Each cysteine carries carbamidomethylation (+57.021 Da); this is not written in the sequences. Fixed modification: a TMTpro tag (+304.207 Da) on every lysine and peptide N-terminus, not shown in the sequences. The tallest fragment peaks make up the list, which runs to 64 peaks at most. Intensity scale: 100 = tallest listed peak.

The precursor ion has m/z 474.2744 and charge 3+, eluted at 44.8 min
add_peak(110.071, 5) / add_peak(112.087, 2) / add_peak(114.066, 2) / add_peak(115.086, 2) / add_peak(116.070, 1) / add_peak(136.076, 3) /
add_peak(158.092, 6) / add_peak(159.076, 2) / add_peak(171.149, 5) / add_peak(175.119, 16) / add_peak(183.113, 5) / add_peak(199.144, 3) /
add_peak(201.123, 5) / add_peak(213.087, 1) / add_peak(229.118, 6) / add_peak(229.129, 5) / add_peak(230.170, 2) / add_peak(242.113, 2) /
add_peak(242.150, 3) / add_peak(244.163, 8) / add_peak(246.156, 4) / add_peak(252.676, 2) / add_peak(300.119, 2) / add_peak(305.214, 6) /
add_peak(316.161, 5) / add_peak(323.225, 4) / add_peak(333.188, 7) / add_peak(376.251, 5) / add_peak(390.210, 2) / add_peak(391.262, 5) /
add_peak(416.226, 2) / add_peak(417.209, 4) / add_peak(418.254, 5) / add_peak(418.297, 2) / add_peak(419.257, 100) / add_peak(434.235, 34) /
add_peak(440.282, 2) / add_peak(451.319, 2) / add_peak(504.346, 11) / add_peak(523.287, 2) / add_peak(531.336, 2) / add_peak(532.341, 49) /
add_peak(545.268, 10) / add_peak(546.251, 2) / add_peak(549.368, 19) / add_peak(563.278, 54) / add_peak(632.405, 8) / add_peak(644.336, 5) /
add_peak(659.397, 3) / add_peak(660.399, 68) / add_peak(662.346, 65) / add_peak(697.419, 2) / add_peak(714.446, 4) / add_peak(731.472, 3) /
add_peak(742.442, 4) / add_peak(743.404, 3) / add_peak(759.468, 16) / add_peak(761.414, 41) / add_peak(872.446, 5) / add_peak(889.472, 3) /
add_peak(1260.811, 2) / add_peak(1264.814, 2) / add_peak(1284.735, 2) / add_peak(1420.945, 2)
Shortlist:
1. NLQVVETSAR	secure
Calculated mass: 1419.8006 Da
Precursor error: +0.5 ppm
Explained intensity: 86%
Cleavages seen: 9 of 9
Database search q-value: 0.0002
Neutral mass: 1419.801 Da
Stretches of unproven order: none
What each peak is:
419.257	b1
660.399	b3
662.346	y6
563.278	y5
532.341	b2
761.414	y7
434.235	y4
759.468	b4
175.119	y1
504.346	a2
545.268	y5-H2O
632.405	a3
333.188	y3
305.214	cleaved tag
158.092	y1-NH3
229.118	int(VE)
229.129	y2-NH3
171.149	int(VV-CO)
201.123	int(VE-CO)
391.262	a1
872.446	y8-NH3
316.161	y3-NH3
644.336	y6-H2O
246.156	y2
742.442	b4-NH3
417.209	y4-NH3
731.472	a4
889.472	y8
199.144	int(VV)
242.150	int(LQ)
743.404	y7-H2O
546.251	y5-NH3
416.226	y4-H2O
159.076	int(SA)
112.087	Imm-R-NH3

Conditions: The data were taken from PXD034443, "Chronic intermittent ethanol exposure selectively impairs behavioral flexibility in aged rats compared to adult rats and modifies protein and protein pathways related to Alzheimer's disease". Sample from Rattus norvegicus. Sample conditions: material: hippocampus; time: aged (70 weeks old at start); tmt mix: ethanol gavage and water gavage rats; fraction: 23. Proteolytic enzyme: trypsin. What were the spectra measured on? Q Exactive HF.